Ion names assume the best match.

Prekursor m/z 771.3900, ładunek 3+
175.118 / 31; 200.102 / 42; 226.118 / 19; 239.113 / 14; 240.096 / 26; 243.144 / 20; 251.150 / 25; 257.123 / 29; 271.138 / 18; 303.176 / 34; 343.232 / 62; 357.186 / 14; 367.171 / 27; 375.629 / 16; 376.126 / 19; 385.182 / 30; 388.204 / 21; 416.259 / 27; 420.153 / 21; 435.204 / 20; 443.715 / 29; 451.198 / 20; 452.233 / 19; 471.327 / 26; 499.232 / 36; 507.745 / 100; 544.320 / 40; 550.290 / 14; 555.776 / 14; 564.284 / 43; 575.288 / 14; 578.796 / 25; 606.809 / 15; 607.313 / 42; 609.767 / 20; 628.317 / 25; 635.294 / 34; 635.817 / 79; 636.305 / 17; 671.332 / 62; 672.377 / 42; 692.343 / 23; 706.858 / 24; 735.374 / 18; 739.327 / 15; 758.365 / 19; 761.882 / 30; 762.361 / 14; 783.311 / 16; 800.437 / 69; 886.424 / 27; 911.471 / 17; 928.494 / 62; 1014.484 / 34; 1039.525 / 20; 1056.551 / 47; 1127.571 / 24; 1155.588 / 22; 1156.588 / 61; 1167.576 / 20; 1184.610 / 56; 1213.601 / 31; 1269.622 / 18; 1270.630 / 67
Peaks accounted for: 175.118 (y1 +R), 303.176 (y2 +Q), 416.259 (y3 +L), 544.320 (y4 +Q), 672.377 (y5 +Q), 800.437 (y6 +Q), 928.494 (y7 +Q), 1056.551 (y8 +Q), 1184.610 (y9 +Q), 251.150 (b2 +LH), 388.204 (b3 +H), 758.365 (b6 +QNQ), 886.424 (b7 +Q), 443.715 (b7^2), 1014.484 (b8 +Q), 507.745 (b8^2), 1127.571 (b9 +I), 564.284 (b9^2), 628.317 (b10^2 +Q), 692.343 (b11^2 +Q), 911.471 (y7-17), 1039.525 (y8-17), 1167.576 (y9-17), 435.204 (b7-17^2), 555.776 (b9-17^2), 257.123 (QQ internal), 385.182 (QQQ internal)
Call: LHHQNQQQIQQQQQQLQR at M+1, strong, 90%
Modified residues: none
Elemental formula: C95H155N37O31
Backbone bonds with an ion: 14 of 17
Protein: Mediator of RNA polymerase II transcription subunit 15 (MED15, Q96RN5)
Residues: 223-240
Observed mass: 2311.148 Da (M+1 peak)

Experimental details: The sample comes from Homo sapiens. Conditions of this sample: material: glioblastoma cell line cells. Peptides were fragmented with HCD.